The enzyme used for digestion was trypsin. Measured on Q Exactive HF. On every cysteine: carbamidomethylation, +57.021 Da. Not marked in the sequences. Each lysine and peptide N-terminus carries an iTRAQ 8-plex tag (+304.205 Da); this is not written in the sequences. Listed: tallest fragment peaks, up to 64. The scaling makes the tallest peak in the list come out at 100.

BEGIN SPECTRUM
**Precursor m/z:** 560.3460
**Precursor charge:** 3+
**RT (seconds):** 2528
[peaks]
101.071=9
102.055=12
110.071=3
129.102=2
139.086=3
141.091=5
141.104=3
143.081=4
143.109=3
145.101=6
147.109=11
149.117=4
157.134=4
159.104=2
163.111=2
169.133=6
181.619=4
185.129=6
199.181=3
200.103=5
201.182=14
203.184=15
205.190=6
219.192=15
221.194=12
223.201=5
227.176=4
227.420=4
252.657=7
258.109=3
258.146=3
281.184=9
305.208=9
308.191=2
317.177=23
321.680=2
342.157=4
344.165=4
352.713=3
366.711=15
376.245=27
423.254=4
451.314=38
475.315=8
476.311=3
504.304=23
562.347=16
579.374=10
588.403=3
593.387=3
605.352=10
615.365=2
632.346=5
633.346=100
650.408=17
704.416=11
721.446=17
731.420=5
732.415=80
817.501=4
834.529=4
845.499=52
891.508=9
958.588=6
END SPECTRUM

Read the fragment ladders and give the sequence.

The precursor, m/z 560.3460 with charge state 3+, has neutral mass 1678.016 Da.

y ladder as read from the C-terminus, with water plus a proton (19.018) as the base:
y1 451.314: +432.296 = K(+304.21)
y2 579.374: +128.060 = Q
y3 650.408: +71.034 = A
y4 721.446: +71.038 = A
y5 834.529: +113.083 = L/I
From the end of the y ladder to the whole peptide (MH+): 844.49 = residues left unassigned

Reading from the N-terminal end, the b series starts at a proton (1.007):
b1 376.245: +375.238 = A with the terminal +304.21
b2 504.304: +128.059 = Q
b3 633.346: +129.042 = E
b4 732.415: +99.069 = V
b5 845.499: +113.084 = L/I
b6 958.588: +113.089 = L/I

The assignment is AQEVLLAAQK, and calculation gives its mass as 1678.024 Da. The mass differences alone cannot distinguish L from I.

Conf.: 99%
Fragment matches: Imm-Q = 101.07 | Imm-E = 102.06 | int AA = 143.08 | int LA-CO = 157.13 | int LA = 185.13 | int LL-CO = 199.18 | int AQ = 200.10 | int LL = 227.18 | int QE = 258.11 | intact tag = 305.21 | y4-NH3²⁺ = 352.71 | b1 = 376.25 | y1 = 451.31 | a2 = 476.31 | b2 = 504.30 | y2-NH3 = 562.35 | y2 = 579.37 | a3 = 605.35 | b3 = 633.35 | y3 = 650.41 | y4-NH3 = 704.42 | y4 = 721.45 | b4 = 732.42 | y5-NH3 = 817.50 | y5 = 834.53 | b5 = 845.50 | b6 = 958.59